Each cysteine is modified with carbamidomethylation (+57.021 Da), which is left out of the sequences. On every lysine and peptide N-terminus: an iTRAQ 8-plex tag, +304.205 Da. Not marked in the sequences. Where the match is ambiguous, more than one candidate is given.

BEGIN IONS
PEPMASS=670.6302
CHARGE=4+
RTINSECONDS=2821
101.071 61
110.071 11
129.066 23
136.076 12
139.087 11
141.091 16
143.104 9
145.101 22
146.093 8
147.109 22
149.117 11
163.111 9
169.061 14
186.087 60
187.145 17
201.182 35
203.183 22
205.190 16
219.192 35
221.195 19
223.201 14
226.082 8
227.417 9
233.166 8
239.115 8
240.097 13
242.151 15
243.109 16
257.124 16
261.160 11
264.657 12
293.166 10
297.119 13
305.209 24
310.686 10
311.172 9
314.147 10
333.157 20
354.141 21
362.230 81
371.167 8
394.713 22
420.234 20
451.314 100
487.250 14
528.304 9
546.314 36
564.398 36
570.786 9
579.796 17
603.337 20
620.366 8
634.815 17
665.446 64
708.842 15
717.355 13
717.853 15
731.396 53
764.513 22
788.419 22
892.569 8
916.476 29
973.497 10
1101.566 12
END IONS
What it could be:
1. GPSGQGQGQGQFLIQQVTLK, almost certain, 99%
Molecular formula: C104[13C]14H195N33[15N]2O35 | Calculated mass: 2678.4965 Da | Matched intensity: 47% | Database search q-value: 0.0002 | Observed mass: 2678.492 Da | Stretches of unproven order: P2-S3, G10-Q15
Matched peaks:
ion	m/z
Imm-Q	101.071
internal GQG	243.109
whole tag	305.209
internal GQF	333.157
b1	362.230
internal GQGQ	371.167
y1	451.314
b3-H2O	528.304
b3	546.314
y2	564.398
b4	603.337
y3	665.446
b5	731.396
y4	764.513
b6	788.419
y5	892.569
b7	916.476
b8	973.497
b9	1101.566

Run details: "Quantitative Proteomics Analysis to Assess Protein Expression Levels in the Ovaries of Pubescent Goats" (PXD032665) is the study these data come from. The sample was obtained from Capra hircus. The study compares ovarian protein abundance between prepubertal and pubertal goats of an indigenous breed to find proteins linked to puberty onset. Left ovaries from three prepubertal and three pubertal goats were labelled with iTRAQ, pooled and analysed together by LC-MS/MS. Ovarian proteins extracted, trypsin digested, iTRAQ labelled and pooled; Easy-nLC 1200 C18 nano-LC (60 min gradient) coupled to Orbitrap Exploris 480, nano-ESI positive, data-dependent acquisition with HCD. Conditions of this sample: strain: Anhui white goat; material: ovary; itraq mix: prepubertal and pubertal ovaries. Cleaved with trypsin.